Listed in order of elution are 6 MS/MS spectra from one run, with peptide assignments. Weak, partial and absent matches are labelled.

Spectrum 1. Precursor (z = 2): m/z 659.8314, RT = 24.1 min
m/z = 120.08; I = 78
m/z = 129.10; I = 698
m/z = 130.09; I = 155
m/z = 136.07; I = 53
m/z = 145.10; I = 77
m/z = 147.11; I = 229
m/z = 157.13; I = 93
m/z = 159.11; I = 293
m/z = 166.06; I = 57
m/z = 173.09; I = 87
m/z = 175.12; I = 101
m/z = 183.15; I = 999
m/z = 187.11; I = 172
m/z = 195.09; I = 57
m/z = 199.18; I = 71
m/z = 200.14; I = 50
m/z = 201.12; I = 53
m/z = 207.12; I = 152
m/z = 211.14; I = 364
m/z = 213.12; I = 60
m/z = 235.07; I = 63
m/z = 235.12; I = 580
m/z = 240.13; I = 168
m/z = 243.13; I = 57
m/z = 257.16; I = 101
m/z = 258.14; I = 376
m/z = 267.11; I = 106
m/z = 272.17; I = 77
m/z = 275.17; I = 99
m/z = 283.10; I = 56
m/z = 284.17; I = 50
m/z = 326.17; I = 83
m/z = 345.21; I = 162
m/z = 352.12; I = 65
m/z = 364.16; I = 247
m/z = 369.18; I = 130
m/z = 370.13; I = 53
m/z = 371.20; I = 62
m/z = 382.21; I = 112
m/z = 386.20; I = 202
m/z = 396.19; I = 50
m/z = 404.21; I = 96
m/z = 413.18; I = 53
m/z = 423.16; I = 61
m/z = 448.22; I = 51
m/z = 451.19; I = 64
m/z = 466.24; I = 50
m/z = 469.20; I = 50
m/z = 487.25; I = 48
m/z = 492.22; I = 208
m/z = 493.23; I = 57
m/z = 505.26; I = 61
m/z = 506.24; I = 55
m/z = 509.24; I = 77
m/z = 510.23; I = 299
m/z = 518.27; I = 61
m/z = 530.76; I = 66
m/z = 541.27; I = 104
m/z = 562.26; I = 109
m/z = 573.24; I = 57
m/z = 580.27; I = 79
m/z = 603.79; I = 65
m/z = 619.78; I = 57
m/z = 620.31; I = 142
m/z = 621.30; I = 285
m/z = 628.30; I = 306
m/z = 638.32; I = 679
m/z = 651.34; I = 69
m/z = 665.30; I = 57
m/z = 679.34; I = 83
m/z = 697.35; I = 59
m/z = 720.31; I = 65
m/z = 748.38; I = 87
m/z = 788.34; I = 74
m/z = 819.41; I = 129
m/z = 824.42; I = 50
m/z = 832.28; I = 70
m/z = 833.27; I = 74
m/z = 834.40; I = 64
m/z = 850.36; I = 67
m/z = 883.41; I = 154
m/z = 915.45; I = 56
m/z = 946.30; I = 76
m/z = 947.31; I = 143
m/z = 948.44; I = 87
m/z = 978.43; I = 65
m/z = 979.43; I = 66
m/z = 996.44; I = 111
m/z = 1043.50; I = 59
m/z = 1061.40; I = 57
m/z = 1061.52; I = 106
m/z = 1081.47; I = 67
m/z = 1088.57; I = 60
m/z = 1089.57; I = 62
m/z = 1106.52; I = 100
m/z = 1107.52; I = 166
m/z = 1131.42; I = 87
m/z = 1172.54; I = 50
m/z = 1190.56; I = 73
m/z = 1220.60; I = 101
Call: KELNWE[+14.0157]QTEK
Confidence: long shot, 35%
Precursor neutral mass: 1317.648 Da
Peak labels: 129.10 = y1-H2O | 130.09 = y1-NH3 | 147.11 = y1 | 240.13 = b2-H2O | 258.14 = b2 | 487.25 = y4-H2O | 505.26 = y4 | 834.40 = y6 | 948.44 = y7 | 1043.50 = b8 | 1061.52 = y8 | 1172.54 = b9 | 1190.56 = y9

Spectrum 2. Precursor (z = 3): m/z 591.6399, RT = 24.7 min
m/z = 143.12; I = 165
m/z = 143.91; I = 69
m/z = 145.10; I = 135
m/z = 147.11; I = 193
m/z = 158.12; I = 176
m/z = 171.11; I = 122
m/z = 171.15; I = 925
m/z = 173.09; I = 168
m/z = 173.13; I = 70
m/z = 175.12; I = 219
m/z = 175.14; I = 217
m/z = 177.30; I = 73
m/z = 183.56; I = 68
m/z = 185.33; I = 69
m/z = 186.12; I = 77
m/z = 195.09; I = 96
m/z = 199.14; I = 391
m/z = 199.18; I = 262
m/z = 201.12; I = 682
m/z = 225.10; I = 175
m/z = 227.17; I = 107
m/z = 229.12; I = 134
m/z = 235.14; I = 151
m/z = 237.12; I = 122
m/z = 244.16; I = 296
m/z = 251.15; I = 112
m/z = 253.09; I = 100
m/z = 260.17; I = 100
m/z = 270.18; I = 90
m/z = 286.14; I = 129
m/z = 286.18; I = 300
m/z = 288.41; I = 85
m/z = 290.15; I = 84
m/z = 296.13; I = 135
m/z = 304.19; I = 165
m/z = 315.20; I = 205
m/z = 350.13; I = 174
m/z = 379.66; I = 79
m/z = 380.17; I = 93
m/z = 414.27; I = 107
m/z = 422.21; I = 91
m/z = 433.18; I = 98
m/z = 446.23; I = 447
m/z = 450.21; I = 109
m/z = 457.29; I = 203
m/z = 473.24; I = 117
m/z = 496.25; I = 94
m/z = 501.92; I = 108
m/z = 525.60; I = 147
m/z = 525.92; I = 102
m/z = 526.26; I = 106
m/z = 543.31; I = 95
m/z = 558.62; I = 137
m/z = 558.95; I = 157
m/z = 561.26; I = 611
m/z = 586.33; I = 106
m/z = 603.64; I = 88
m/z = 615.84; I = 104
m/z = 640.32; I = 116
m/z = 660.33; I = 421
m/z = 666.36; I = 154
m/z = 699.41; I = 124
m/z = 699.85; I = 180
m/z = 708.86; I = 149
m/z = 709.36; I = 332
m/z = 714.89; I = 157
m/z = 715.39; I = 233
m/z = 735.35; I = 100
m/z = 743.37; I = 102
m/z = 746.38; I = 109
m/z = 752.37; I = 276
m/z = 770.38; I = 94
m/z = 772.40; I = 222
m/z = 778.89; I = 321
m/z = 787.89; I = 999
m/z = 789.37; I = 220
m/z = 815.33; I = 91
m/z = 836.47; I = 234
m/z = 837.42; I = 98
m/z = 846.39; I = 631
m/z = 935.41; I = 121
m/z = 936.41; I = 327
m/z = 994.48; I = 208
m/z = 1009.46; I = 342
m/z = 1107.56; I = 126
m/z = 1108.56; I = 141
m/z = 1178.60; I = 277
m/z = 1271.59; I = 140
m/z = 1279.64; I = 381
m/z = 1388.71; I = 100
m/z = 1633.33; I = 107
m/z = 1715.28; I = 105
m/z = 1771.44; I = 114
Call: VVASHTAIFREEEEK[+28.0313]
Confidence: very likely, 90%
Precursor mass error: -7.1 ppm; Precursor neutral mass: 1771.898 Da; Residues the ladder does not order: F9-E13
Peak labels: 158.12 = y1-NH3 | 171.15 = a2 | 175.14 = y1 | 199.14 = b2 | 270.18 = b3 | 286.18 = y2-H2O | 296.13 = int. ASH | 304.19 = y2 | 501.92 = y12+++ | 525.60 = y13+++ | 558.62 = y14+++ | 558.95 = y14+++ isotope | 640.32 = y10++ | 666.36 = b7 | 699.85 = y11-H2O++ | 708.86 = y11++ | 743.37 = y12-H2O++ | 752.37 = y12++ | 778.89 = y13-H2O++ | 787.89 = y13++ | 837.42 = y14++ | 994.48 = y7 | 1107.56 = y8 | 1108.56 = y8 isotope | 1178.60 = y9 | 1279.64 = y10

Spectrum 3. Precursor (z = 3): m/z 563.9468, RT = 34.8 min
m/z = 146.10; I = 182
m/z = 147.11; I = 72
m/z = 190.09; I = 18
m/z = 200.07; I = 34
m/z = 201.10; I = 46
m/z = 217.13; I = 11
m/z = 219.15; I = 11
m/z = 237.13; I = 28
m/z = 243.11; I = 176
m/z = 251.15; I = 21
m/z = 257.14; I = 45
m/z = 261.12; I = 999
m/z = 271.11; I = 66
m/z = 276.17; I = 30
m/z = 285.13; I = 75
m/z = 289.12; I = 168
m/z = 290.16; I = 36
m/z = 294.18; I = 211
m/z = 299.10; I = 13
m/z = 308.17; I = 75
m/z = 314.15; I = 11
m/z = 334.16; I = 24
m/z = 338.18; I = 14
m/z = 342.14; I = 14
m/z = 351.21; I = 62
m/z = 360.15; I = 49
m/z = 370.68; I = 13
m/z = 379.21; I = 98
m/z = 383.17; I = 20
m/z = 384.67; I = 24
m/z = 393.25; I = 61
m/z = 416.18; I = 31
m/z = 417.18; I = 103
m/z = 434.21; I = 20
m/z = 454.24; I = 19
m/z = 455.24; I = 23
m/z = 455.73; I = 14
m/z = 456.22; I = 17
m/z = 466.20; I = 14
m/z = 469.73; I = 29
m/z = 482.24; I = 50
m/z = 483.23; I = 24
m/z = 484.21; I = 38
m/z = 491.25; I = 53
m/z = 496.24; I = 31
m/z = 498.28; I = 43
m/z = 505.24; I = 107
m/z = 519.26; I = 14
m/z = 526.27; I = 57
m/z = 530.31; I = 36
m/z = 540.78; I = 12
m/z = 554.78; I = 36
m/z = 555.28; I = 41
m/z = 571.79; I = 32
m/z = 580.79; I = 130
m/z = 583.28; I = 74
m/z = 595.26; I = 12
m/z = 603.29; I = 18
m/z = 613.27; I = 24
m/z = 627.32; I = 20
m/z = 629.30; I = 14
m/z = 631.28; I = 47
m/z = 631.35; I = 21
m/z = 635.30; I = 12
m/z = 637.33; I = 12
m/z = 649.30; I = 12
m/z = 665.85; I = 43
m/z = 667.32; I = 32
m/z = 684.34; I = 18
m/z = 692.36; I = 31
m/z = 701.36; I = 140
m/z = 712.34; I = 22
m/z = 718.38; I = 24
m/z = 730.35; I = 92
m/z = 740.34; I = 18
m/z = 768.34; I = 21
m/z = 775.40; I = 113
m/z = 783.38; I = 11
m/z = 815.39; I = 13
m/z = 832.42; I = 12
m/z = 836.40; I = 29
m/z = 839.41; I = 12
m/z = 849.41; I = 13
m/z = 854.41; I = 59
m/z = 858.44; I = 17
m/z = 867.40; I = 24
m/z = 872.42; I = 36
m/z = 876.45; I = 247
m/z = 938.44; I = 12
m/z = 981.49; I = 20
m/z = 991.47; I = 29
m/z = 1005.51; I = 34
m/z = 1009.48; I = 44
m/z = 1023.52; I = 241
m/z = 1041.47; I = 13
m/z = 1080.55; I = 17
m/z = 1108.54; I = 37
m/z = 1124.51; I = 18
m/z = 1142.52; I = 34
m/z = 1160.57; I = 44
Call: [+26.0157]-DFAGIHFTGSTHVFK
Confidence: likely, 80%
Precursor neutral mass: 1688.819 Da
Peak labels: 147.11 = y1 | 237.13 = int. HV | 251.15 = int. IH | 257.14 = int. HF-CO | 261.12 = a2 | 271.11 = b2-H2O | 276.17 = y2-H2O | 285.13 = int. HF | 289.12 = b2 | 294.18 = y2 | 308.17 = int. GIH | 334.16 = b6++ | 338.18 = int. THV | 342.14 = b3-H2O | 360.15 = b3 | 379.21 = int. AGIH | 383.17 = int. GSTH | 393.25 = y3 | 417.18 = b4 | 455.24 = int. GIHF | 530.31 = y4 | 571.79 = y10-H2O++ | 580.79 = y10++ | 631.35 = y5 | 649.30 = b12++ | 665.85 = y12++ | 667.32 = b6 | 692.36 = y13-H2O++ | 701.36 = y13++ | 718.38 = y6 | 775.40 = y7 | 858.44 = y8-H2O | 876.45 = y8 | 1005.51 = y9-H2O | 1023.52 = y9 | 1041.47 = b10-H2O | 1142.52 = b11-H2O | 1160.57 = y10

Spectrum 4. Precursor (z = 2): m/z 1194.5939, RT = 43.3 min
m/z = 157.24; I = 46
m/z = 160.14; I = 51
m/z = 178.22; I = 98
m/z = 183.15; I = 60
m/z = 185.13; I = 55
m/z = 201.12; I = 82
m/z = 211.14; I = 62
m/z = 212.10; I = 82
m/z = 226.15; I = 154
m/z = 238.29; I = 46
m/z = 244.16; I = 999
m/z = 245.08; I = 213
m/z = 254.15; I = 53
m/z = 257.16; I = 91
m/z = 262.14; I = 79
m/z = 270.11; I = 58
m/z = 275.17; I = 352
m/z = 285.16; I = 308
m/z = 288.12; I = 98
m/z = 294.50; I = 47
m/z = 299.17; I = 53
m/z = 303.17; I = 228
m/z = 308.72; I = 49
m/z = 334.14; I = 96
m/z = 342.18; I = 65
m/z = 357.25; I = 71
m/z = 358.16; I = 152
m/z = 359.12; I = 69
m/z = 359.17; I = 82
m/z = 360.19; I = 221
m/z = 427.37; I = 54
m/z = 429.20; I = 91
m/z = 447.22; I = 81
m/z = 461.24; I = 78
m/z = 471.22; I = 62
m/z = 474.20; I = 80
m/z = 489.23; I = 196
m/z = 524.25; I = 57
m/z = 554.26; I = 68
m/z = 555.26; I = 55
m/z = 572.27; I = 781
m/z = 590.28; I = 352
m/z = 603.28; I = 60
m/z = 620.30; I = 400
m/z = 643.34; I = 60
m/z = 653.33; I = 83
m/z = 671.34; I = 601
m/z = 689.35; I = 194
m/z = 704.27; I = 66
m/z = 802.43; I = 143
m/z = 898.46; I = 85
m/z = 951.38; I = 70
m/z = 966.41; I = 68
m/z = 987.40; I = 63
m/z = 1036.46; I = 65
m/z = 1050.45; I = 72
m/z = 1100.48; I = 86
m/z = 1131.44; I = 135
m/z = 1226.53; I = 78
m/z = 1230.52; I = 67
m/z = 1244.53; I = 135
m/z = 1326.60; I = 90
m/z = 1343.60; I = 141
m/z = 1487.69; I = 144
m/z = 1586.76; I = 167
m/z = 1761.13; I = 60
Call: [+42.0106]-LFGETVIVGSSKDDNYTYIPK
Confidence: very likely, 90%
Precursor mass error: -6.9 ppm; Precursor neutral mass: 2387.173 Da; Residues the ladder does not order: L1-F2, G9-D14, N15-Y18, P20-K21
Peak labels: 183.15 = int. IP-CO | 201.12 = int. TV | 211.14 = int. IP | 226.15 = y2-H2O | 244.16 = y2 | 270.11 = int. GET-H2O | 275.17 = a2 | 285.16 = b2-H2O | 288.12 = int. GET | 303.17 = b2 | 334.14 = int. FGE | 342.18 = b3-H2O | 357.25 = y3 | 360.19 = b3 | 461.24 = a4 | 471.22 = b4-H2O | 489.23 = b4 | 572.27 = b5-H2O | 590.28 = b5 | 620.30 = y10-NH3++ | 671.34 = b6-H2O | 689.35 = b6 | 802.43 = b7 | 898.46 = y7 | 1326.60 = y11-NH3 | 1487.69 = y13 | 1586.76 = y14

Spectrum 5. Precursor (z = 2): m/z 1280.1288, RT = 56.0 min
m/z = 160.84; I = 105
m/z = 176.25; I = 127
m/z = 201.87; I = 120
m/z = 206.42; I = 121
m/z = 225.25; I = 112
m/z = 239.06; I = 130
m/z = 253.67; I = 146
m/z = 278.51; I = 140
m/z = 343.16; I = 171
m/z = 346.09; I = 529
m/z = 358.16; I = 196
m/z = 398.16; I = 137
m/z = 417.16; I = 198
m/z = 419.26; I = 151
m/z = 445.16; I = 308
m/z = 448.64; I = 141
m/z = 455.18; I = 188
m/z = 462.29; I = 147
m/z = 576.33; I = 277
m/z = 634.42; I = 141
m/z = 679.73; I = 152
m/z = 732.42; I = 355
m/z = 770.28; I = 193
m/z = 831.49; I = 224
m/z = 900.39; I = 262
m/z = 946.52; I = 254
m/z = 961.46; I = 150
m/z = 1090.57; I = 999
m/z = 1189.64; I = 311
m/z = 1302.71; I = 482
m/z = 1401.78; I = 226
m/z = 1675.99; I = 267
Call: DDDVLDNLEEVLVGSDVGVNTTLK
Confidence: near certain, 99%
Precursor mass error: -6.6 ppm; Precursor neutral mass: 2558.243 Da; Specificity: one end was not made by the enzyme; Residues the ladder does not order: L5-L8, G14-S15, G18-V19, T21-K24
Peak labels: 343.16 = int. LDN | 346.09 = b3 | 358.16 = int. EEV | 417.16 = a4 | 445.16 = b4 | 462.29 = y4 | 576.33 = y5 | 732.42 = y7 | 770.28 = b7-NH3 | 831.49 = y8 | 900.39 = b8 | 946.52 = y9 | 1090.57 = y11 | 1189.64 = y12 | 1302.71 = y13 | 1401.78 = y14

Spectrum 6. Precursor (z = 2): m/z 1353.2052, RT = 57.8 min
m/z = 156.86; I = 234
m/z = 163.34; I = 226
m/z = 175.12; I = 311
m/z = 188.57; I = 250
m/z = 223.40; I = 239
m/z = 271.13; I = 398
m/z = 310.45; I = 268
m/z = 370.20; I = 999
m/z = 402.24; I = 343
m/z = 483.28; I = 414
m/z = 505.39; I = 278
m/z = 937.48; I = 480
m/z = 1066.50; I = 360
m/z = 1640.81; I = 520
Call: [+42.0106]-IDVLINNAAVSGFGLLEGYSIDQVR
Confidence: toss-up, 40%
Precursor neutral mass: 2704.396 Da
Peak labels: 175.12 = y1 | 271.13 = b2 | 370.20 = b3 | 402.24 = y3 | 483.28 = b4 | 937.48 = y8 | 1066.50 = y9 | 1640.81 = y15

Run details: Taxon: Flavobacterium johnsoniae UW101. Sample conditions: strain: UW101; material: soluble fraction; extract: SDS-PAGE gel bands, trypsin digest. For digestion, trypsin was used. Mass spectrometer used: Orbitrap Fusion Lumos.